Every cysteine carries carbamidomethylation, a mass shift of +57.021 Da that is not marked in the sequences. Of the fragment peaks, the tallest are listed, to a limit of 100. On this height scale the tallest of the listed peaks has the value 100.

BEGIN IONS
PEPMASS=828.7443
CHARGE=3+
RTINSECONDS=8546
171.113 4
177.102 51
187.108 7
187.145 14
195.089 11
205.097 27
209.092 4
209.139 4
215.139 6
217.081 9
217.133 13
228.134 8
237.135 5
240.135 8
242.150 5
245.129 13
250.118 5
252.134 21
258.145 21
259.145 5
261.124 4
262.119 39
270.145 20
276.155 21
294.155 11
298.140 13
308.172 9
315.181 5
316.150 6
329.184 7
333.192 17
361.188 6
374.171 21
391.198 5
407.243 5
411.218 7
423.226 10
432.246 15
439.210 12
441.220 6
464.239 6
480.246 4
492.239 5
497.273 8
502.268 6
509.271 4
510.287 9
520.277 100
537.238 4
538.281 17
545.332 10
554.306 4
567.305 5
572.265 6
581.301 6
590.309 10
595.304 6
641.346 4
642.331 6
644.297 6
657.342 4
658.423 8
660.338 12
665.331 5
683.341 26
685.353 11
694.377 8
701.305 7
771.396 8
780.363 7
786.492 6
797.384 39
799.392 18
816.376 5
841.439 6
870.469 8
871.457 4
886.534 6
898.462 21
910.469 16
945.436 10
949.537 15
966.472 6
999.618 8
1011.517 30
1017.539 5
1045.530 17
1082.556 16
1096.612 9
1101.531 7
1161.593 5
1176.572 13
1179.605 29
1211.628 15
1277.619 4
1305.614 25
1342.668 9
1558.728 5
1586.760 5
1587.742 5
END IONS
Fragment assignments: {"276.155": "y2", "423.226": "y3", "520.277": "y4", "683.341": "y5", "797.384": "y6", "910.469": "y7", "1011.517": "y8", "1082.556": "y9", "1179.605": "y10", "590.309": "y10 2+", "1586.760": "y13", "205.097": "b2", "262.119": "b3", "361.188": "b4", "799.392": "b8", "898.462": "b9", "1045.530": "b10", "1176.572": "b11", "1305.614": "b12", "258.145": "y2-H2O", "502.268": "y4-H2O", "665.331": "y5-H2O", "780.363": "y6-NH3", "1161.593": "y10-H2O", "581.301": "y10-H2O 2+", "391.198": "b8-H2O 2+", "177.102": "a2", "333.192": "a4", "771.396": "a8", "870.469": "a9", "1017.539": "a10", "1277.619": "a12", "171.113": "LG internal", "187.145": "TI-CO internal", "195.089": "GH internal", "209.139": "HV-CO internal", "215.139": "TI internal", "217.133": "PF-CO internal", "228.134": "IN internal", "237.135": "HV internal", "245.129": "PF internal", "252.134": "PAT-H2O internal", "261.124": "YP internal", "270.145": "PAT internal", "294.155": "GHV internal", "298.140": "EPA internal", "308.172": "LGH internal", "329.184": "TIN internal", "374.171": "PFE internal", "407.243": "LGHV internal", "439.210": "MLGH internal", "497.273": "PATIN internal", "537.238": "YPFE internal", "660.338": "PATINY internal"}
Match: GFGVMLGHVFMEPATINYPFEK
Assignment confidence: 99%
Calculated monoisotopic mass: 2483.2018 Da
Error: +3.7 ppm
Intensity explained: 72%
Backbone bonds with an ion: 16 of 21
Residues whose order the peaks leave open: G1-F2, M5-H8, E21-K22

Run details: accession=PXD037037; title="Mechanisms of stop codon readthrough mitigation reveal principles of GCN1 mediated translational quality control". Organisms in this study: Caenorhabditis elegans and Homo sapiens. The protein sample was treated with trypsin for digestion. The peptide ions were fragmented by HCD; the mass spectrometer was Q Exactive HF.